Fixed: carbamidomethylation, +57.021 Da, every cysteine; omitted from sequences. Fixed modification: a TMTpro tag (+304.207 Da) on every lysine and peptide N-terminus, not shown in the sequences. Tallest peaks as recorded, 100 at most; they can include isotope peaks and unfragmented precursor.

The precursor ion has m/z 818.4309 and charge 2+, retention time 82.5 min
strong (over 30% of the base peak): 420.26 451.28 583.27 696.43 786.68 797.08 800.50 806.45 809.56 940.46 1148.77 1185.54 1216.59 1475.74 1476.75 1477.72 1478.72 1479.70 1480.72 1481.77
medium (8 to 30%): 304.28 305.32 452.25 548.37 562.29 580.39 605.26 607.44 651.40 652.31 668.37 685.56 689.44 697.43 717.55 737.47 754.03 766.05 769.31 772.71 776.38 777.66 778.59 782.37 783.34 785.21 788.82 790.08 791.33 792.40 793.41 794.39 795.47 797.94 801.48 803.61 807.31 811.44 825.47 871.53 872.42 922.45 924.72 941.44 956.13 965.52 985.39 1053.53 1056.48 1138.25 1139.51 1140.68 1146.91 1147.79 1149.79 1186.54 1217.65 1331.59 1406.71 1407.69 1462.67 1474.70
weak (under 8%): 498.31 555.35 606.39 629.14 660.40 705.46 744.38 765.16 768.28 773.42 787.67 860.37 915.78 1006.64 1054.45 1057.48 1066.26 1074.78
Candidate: DYIECAEK 99%
PTMs: only the fixed ones; Precursor error: +0.1 ppm; Share of listed intensity explained: 37%; Source protein: Serpin B7 (SERPINB7, O75635); Species: Homo sapiens; Order taken from the database: none
Peak annotations:
1216.59	y7
420.26	b1
696.43	b3
451.28	y1
1185.54	b7
940.46	y5
809.56	prec-H2O++
583.27	b2
1053.53	y6
651.40	y3
580.39	y2
1217.65	y7 13C
985.39	b5
1056.48	b6
811.44	y4
794.39	y4-NH3
941.44	y5 13C
825.47	b4
922.45	y5-H2O
795.47	y4-NH3 13C
668.37	a3
1186.54	b7 13C
452.25	y1 13C
652.31	y3 13C
697.43	b3 13C
555.35	a2
1054.45	y6 13C
1057.48	b6 13C

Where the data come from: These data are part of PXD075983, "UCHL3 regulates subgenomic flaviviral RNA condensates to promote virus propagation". The biological source of the sample is Homo sapiens. Conditions of this sample: strain: HEK293; material: streptavidin pulldown of cell lysate; extract: biotinylated proteins (BASU proximity labelling, streptavidin enrichment); mixed conditions: ZIKV sfRNA-BoxB or control RNA motif, Zika virus or mock infection. Proteins were digested with trypsin. For these measurements the instrument was Q Exactive HF and fragmentation was done by CID. Fragment m/z values are accurate only to about 0.5.